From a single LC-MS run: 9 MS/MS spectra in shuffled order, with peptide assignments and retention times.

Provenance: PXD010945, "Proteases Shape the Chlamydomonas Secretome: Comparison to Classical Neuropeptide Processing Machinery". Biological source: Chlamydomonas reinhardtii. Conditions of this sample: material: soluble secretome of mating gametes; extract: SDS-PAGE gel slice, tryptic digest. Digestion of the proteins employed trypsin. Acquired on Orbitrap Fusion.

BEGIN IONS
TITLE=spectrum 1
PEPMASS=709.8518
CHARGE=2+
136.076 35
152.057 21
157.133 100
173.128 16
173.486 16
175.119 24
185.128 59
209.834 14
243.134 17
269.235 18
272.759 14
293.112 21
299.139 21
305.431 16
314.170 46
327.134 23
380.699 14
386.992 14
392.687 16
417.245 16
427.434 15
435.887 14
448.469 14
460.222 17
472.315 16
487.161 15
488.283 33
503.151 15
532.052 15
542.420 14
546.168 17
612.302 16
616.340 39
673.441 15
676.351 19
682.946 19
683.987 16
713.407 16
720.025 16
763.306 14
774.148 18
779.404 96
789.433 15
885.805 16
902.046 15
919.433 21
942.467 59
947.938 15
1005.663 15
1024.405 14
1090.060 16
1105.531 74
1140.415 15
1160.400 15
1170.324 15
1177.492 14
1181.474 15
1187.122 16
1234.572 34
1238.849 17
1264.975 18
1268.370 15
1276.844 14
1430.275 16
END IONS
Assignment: ALEYYYQALER [0.99]
Peak identities: 136.076 is Y immonium, 157.133 is a2+, 175.119 is y1+, 185.128 is b2+, 243.134 is internal-LE, 293.112 is internal-EY, 299.139 is internal-YY-CO, 314.170 is b3+, 327.134 is internal-YY, 417.245 is y3+, 488.283 is y4+, 616.340 is y5+, 779.404 is y6+, 942.467 is y7+, 1105.531 is y8+, 1234.572 is y9+
tR = 86.0 min

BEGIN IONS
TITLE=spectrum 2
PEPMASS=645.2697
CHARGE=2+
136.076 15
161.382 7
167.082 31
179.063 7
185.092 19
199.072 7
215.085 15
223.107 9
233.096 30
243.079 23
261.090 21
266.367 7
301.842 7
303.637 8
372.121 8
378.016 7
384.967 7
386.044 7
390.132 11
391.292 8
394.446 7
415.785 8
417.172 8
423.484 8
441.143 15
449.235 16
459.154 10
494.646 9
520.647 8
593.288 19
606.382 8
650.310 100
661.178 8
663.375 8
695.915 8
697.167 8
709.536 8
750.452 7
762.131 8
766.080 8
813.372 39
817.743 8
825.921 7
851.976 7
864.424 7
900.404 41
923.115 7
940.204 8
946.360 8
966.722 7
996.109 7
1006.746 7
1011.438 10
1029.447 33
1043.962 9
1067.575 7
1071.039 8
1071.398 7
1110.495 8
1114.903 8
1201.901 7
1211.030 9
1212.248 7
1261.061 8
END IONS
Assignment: EMESYGGSSGASK [0.99]
Peak identities: 136.076 is Y immonium, 233.096 is a2+, 243.079 is b2-H2O+, 261.090 is b2+, 372.121 is b3-H2O+, 390.132 is b3+, 449.235 is y5+, 459.154 is b4-H2O+, 593.288 is y7+, 650.310 is y8+, 813.372 is y9+, 900.404 is y10+, 1011.438 is y11-H2O+, 1029.447 is y11+
tR = 22.6 min

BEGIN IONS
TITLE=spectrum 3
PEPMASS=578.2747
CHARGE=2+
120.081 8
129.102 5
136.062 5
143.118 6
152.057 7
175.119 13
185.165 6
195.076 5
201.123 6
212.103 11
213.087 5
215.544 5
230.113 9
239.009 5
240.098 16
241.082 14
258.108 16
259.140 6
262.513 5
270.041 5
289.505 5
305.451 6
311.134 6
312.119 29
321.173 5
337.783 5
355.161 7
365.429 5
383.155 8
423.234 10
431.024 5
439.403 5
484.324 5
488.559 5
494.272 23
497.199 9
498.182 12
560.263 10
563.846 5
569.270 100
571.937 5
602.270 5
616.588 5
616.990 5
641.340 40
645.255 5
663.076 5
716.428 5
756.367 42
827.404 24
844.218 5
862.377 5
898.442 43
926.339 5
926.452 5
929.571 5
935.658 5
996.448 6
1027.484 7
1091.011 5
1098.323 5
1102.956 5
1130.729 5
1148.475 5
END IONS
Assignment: QEAADFAFTR [0.99]
Peak identities: 120.081 is F immonium, 175.119 is y1+, 230.113 is a2+, 240.098 is b2-H2O+, 241.082 is b2-NH3+, 258.108 is b2+, 259.140 is y2-NH3+, 311.134 is b3-H2O+, 312.119 is b3-NH3+, 321.173 is y5++, 383.155 is b4-NH3+, 423.234 is y3+, 494.272 is y4+, 497.199 is b5-H2O+, 498.182 is b5-NH3+, 569.270 is prec-H2O++, 641.340 is y5+, 645.255 is b6-NH3+, 756.367 is y6+, 827.404 is y7+, 862.377 is b8-H2O+, 898.442 is y8+, 1027.484 is y9+
tR = 66.0 min

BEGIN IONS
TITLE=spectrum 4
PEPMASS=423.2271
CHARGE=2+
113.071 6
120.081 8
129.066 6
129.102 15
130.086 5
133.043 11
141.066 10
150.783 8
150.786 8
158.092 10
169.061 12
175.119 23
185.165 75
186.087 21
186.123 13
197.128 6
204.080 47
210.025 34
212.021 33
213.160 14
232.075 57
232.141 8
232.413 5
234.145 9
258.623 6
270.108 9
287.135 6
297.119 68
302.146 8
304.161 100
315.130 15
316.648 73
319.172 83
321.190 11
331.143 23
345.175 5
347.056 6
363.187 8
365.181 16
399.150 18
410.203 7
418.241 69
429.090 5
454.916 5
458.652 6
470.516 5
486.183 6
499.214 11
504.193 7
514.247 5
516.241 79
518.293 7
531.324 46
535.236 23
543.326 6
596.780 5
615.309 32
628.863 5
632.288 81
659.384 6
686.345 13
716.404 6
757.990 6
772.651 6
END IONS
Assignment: EGQLVSGR [0.99]
Peak identities: 158.092 is y1-NH3+, 169.061 is b2-H2O+, 175.119 is y1+, 232.141 is y2+, 287.135 is a3+, 297.119 is b3-H2O+, 302.146 is y3-NH3+, 315.130 is b3+, 319.172 is y3+, 321.190 is y6-H2O++, 410.203 is b4-H2O+, 418.241 is y4+, 531.324 is y5+, 659.384 is y6+, 716.404 is y7+
tR = 21.9 min

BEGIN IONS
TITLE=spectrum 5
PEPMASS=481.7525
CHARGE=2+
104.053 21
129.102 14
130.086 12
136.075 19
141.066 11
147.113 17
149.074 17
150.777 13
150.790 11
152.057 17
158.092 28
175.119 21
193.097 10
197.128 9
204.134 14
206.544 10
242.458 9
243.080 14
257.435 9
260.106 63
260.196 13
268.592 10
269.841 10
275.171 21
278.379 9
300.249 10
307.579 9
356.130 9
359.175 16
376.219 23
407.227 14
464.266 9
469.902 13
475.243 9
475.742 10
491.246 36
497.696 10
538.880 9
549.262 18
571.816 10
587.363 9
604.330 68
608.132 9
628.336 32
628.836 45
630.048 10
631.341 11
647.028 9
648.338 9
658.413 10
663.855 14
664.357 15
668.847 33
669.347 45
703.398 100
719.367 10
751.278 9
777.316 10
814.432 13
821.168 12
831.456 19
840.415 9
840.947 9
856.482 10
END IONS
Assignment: MQVLDTAGK [0.99]
Peak identities: 104.053 is M immonium, 129.102 is y1-H2O+, 130.086 is y1-NH3+, 147.113 is y1+, 204.134 is y2+, 243.080 is b2-NH3+, 260.106 is b2+, 275.171 is y3+, 359.175 is b3+, 376.219 is y4+, 407.227 is y8-H2O++, 491.246 is y5+, 604.330 is y6+, 703.398 is y7+, 814.432 is y8-NH3+, 831.456 is y8+
tR = 43.7 min

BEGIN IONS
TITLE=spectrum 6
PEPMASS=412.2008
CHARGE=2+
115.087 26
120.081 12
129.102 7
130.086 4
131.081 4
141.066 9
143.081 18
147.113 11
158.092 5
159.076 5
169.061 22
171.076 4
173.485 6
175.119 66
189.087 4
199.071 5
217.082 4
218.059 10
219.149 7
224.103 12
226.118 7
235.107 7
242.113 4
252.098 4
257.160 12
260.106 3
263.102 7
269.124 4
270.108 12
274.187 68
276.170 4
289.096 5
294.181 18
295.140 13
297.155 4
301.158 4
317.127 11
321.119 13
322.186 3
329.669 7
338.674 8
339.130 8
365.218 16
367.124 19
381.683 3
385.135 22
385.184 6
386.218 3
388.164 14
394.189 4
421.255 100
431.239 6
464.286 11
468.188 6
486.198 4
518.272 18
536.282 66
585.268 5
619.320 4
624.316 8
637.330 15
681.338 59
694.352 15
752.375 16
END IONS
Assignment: EGTDFVR [0.99]
Peak identities: 120.081 is F immonium, 158.092 is y1-NH3+, 159.076 is a2+, 169.061 is b2-H2O+, 175.119 is y1+, 189.087 is internal-TD-CO, 199.071 is internal-TD-H2O, 217.082 is internal-TD, 235.107 is internal-DF-CO, 257.160 is y2-NH3+, 263.102 is internal-DF, 270.108 is b3-H2O+, 274.187 is y2+, 338.674 is y6-H2O++, 385.135 is b4-H2O+, 421.255 is y3+, 518.272 is y4-H2O+, 536.282 is y4+, 619.320 is y5-H2O+, 637.330 is y5+, 694.352 is y6+
tR = 35.3 min

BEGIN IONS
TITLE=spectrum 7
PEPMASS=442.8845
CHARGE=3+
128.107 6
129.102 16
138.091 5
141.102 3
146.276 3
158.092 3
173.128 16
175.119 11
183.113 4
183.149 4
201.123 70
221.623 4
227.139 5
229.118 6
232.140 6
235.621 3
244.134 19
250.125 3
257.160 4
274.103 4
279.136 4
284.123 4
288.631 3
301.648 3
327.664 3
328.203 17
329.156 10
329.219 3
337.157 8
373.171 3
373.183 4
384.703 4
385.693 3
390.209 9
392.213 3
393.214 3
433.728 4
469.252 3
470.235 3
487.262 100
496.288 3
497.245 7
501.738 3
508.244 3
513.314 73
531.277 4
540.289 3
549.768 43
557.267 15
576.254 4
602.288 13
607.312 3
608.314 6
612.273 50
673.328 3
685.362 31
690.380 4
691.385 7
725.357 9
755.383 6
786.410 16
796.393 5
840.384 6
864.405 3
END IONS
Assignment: DLGRDPADPNTR [0.99]
Peak identities: 158.092 is y1-NH3+, 175.119 is y1+, 201.123 is a2+, 221.623 is b4++, 229.118 is b2+, 235.621 is y4-NH3++, 244.134 is y4++, 279.136 is b5++, 284.123 is internal-DPA, 301.648 is y5++, 327.664 is b6++, 329.156 is internal-GRD, 373.183 is y3-NH3+, 385.693 is y7++, 390.209 is y3+, 469.252 is y4-H2O+, 470.235 is y4-NH3+, 487.262 is y4+, 549.768 is y10++, 557.267 is b5+, 602.288 is y5+, 673.328 is y6+, 725.357 is b7+, 840.384 is b8+
tR = 29.6 min

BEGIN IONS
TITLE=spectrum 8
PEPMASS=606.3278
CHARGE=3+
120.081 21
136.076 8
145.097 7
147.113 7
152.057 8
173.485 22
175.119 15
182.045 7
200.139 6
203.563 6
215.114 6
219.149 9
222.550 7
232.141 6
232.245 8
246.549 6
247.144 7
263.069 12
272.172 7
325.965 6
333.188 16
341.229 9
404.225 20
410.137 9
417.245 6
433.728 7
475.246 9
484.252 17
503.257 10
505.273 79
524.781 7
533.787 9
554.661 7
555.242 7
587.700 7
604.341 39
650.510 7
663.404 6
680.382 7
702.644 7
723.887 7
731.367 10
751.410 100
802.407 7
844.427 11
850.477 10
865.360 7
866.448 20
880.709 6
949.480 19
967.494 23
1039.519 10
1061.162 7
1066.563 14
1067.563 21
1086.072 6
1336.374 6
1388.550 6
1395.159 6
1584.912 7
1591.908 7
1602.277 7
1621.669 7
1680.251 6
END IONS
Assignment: ALRPGQGADTVFVTATGR [0.99]
Peak identities: 120.081 is F immonium, 175.119 is y1+, 215.114 is y2-NH3+, 219.149 is internal-VF-CO, 232.141 is y2+, 247.144 is internal-VF, 333.188 is y3+, 341.229 is b3+, 404.225 is y4+, 433.728 is b9++, 475.246 is b10-H2O++, 484.252 is b10++, 505.273 is y5+, 524.781 is b11-H2O++, 533.787 is b11++, 604.341 is y6+, 680.382 is b7+, 850.477 is y8+, 866.448 is b9+, 949.480 is b10-H2O+, 967.494 is b10+, 1066.563 is b11+
tR = 68.7 min

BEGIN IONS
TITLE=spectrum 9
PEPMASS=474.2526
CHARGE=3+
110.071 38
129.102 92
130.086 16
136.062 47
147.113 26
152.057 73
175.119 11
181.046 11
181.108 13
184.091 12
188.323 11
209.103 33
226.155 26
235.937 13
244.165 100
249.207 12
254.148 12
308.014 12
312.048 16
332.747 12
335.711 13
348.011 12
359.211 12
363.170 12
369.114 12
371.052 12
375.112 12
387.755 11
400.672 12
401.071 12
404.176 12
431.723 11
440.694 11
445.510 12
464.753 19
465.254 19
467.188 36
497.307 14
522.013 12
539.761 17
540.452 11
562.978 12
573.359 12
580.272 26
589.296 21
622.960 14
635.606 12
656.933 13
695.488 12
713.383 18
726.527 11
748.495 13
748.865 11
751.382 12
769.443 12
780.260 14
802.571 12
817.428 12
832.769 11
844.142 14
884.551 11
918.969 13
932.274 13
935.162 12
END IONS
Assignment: HAEELKESPGVPK [0.99]
Peak identities: 110.071 is H immonium, 129.102 is y1-H2O+, 130.086 is y1-NH3+, 147.113 is y1+, 181.108 is a2+, 209.103 is b2+, 226.155 is y2-H2O+, 244.165 is y2+, 254.148 is internal-PGV, 467.188 is b4+, 497.307 is y5+, 539.761 is b10++, 580.272 is b5+, 589.296 is b11++, 713.383 is y7+
tR = 32.2 min